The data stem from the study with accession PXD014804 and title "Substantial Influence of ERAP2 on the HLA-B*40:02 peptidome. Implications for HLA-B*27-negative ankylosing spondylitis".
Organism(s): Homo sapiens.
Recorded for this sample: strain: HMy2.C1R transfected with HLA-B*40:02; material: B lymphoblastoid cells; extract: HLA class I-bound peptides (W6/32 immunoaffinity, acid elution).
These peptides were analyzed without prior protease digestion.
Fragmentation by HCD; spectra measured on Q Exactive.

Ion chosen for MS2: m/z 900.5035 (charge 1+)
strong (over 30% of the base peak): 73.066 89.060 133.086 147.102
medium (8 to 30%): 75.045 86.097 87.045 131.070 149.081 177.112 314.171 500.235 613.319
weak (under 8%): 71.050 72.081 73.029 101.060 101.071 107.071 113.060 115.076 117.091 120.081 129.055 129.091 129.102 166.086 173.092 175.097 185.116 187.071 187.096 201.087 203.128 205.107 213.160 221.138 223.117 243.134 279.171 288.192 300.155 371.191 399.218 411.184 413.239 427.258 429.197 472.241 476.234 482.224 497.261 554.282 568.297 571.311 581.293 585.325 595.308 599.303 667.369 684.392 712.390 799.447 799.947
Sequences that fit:
- GELEAIVGL (0.85)
Mods: none
Chemical formula: C40H69N9O14
Theoretical neutral mass: 899.4964 Da
Precursor mass error: -0.2 ppm
Cleavages seen: 6 of 8
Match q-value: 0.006
Protein match: Eukaryotic elongation factor 2 kinase (EEF2K, O00418)
Location: 562-570
Protein's organism: Homo sapiens
Observed mass: 899.496 Da
Order not fixed by the main ion series: G1-E2, G8-L9
Peak identities: 500.235: b5; 613.319: b6; 86.097: imm L/I; 300.155: b3; 585.325: a6; 482.224: b5-H2O; 712.390: b7; 429.197: b4; 595.308: b6-H2O; 472.241: a5; 187.071: b2; 72.081: imm V; 684.392: a7; 411.184: b4-H2O; 288.192: y3